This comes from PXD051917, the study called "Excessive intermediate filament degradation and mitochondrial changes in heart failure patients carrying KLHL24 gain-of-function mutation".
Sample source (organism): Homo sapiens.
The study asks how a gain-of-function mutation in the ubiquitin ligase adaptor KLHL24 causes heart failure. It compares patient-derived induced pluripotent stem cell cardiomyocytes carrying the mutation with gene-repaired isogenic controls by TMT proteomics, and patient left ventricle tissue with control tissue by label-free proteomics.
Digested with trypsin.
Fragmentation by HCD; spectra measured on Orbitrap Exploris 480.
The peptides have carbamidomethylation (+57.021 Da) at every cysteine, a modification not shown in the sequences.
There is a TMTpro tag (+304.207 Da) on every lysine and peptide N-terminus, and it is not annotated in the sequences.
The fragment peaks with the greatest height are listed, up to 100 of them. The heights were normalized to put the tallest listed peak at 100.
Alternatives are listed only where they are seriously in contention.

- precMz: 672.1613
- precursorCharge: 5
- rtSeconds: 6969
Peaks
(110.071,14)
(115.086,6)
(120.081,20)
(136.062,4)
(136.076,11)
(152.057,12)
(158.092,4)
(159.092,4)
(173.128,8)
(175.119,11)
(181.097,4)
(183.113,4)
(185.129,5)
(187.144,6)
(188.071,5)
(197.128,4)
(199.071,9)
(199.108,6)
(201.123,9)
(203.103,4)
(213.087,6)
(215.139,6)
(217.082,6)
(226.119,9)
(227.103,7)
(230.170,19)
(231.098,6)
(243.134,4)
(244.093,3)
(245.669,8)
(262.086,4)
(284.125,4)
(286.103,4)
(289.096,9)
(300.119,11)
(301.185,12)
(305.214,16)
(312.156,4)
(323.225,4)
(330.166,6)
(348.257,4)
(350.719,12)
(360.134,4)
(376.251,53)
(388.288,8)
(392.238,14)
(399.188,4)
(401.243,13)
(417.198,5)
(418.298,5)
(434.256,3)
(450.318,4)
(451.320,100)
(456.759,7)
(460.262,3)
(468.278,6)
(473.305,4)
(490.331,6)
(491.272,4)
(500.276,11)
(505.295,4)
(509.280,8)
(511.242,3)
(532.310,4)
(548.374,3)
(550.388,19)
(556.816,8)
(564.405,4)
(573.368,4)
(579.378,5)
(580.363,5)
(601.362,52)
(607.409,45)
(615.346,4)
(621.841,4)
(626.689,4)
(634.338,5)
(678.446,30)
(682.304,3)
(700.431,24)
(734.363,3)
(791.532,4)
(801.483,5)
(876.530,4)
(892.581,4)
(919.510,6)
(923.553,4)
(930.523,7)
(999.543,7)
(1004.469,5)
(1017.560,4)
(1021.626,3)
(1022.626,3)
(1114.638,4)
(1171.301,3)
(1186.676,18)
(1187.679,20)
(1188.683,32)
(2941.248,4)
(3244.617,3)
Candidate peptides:
  APQVTESIESSELVTTCQAETLAGVK | 99%
Modified residues: only the fixed ones | Formula: C131[13C]14H244N32[15N]4O51S | Intensity explained: 43% | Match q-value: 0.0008 | Organism: Homo sapiens | Observed mass: 3355.770 Da | Stretches of unproven order: I8-A19
Ions assigned: y1 451.320; y2 550.388; y3 607.409; y4 678.446; y5 791.532; y6 892.581; y7 1021.626; b1 376.251; b2 473.305; b3 601.362; b4 700.431; b5 801.483; b6 930.523; b7 1017.560; b7-18 999.543; a1 348.257; a3 573.368; int. VTE-18 312.156; int. VTE 330.166; int. CQA 360.134; int. VTES 417.198; cleaved tag 305.214; y7 M+1 1022.626